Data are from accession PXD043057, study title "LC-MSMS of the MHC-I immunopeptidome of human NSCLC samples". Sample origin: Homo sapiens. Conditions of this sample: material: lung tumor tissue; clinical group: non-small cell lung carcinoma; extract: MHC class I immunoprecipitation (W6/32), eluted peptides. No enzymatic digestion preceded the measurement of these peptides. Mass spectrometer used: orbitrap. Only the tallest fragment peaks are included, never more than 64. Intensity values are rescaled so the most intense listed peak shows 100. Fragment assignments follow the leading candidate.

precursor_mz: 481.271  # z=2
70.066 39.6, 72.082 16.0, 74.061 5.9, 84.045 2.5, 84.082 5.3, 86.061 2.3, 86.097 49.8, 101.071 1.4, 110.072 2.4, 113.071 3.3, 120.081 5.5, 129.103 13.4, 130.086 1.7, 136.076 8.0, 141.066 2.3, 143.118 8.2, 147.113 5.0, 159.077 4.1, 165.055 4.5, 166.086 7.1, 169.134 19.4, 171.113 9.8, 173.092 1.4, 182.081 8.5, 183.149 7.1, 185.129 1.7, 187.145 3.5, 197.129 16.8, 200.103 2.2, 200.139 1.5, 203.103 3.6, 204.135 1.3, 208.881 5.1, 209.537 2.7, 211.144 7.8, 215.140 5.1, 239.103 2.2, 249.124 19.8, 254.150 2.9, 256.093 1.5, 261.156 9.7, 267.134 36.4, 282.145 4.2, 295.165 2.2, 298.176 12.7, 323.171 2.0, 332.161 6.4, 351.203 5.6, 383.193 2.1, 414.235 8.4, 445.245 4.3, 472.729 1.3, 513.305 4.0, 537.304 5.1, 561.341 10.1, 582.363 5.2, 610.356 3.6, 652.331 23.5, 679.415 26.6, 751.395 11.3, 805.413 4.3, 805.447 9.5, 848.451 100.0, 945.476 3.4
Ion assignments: y1 +Y 182.081; y2 +G 239.103; y5 +AKV 537.304; y6 +D 652.331; y7 +V 751.395; y8 +P 848.451; b2 +IP 211.144; a2 183.149; internal PV-CO 169.134; internal PV 197.129; internal AK 200.139; internal PVDA 383.193; internal VDAK 414.235; internal PVDAKV 610.356; imm(P) 70.066; imm(V) 72.082; imm(K-NH3) 84.082; imm(L/I) 86.097; imm(Y) 136.076
Leading candidate: IPVDAKVGY
Est. probability: 98%
Modified residues: none | Chemical formula: C45H72N10O13 | Calculated monoisotopic mass: 960.5280 Da | Matched intensity: 55% | Cleavages seen: 6 of 8 | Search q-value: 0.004 | Observed mass: 960.527 Da